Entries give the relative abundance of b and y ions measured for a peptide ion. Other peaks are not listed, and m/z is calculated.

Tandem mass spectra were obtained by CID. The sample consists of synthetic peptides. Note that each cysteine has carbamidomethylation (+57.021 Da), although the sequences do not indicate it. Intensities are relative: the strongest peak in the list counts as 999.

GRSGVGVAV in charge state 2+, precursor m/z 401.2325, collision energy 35
118.086   80 y1
189.123   544 y2
214.130   12 b2
229.130   1 b5²⁺
288.192   15 y3
301.162   5 b3
307.174   39 b7²⁺
342.693   931 b8²⁺
345.213   43 y4
358.183   3 b4
444.282   1 y5
457.252   63 b5
501.303   6 y6
514.273   22 b6
588.335   15 y7
613.342   999 b7
684.379   533 b8

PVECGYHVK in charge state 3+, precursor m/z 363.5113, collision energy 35
147.113   311 y1
192.124   154 y3²⁺
197.128   443 b2
246.181   459 y2
273.655   100 y4²⁺
302.166   116 y5²⁺
326.171   201 b3
382.181   472 y6²⁺
383.240   760 y3
422.176   711 b7²⁺
446.703   444 y7²⁺
471.711   324 b8²⁺
486.202   62 b4
496.237   999 y8²⁺
543.223   330 b5
546.303   250 y4
603.325   487 y5
706.286   102 b6
763.356   391 y6
843.345   68 b7
892.398   41 y7

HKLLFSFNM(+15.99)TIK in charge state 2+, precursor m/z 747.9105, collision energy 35
260.197   34 y2
266.161   201 b2
361.245   220 y3
379.245   193 b3
385.199   34 y6²⁺
437.253   19 b7²⁺
492.329   246 b4
494.274   26 b8²⁺
502.250   83 y8²⁺
508.280   66 y4
567.792   38 b9²⁺
615.334   165 y10²⁺
618.316   114 b10²⁺
622.323   101 y5
639.398   321 b5
674.858   206 b11²⁺
679.381   606 y11²⁺
726.430   300 b6
769.391   118 y6
856.423   362 y7
873.498   68 b7
987.541   66 b8
1003.492   541 y8
1116.576   510 y9
1134.576   27 b9
1229.660   999 y10
1235.624   35 b10
1348.708   68 b11
1357.755   33 y11

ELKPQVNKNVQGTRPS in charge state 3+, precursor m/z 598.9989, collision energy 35
186.118   4 b3²⁺
203.103   17 y2
243.134   7 b2
259.140   1 y5²⁺
323.169   5 y6²⁺
348.208   1 b6²⁺
359.204   8 y3
371.229   11 b3
372.704   9 y7²⁺
405.229   4 b7²⁺
429.725   13 y8²⁺
460.251   22 y4
468.282   5 b4
469.277   2 b8²⁺
493.773   34 y9²⁺
517.273   189 y5
550.794   50 y10²⁺
575.833   36 b10²⁺
600.328   3 y11²⁺
639.862   9 b11²⁺
645.331   180 y6
664.357   21 y12²⁺
668.373   3 b12²⁺
695.409   24 b6
712.884   999 y13²⁺
718.896   1 b13²⁺
744.400   68 y7
776.931   53 y14²⁺
796.947   19 b14²⁺
809.452   10 b7
833.473   3 y15²⁺
845.473   8 b15²⁺
858.443   40 y8
937.547   16 b8
986.538   2 y9
1051.589   2 b9
1100.581   6 y10
1150.658   2 b10
1199.649   2 y11

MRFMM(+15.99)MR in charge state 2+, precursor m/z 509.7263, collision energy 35
175.119   663 y1
288.149   461 b2
306.159   43 y2
357.150   68 b5²⁺
366.156   32 y5²⁺
435.217   356 b3
444.206   247 y6²⁺
453.195   397 y3
566.258   193 b4
584.235   153 y4
713.293   299 b5
731.304   894 y5
844.334   999 b6
887.405   5 y6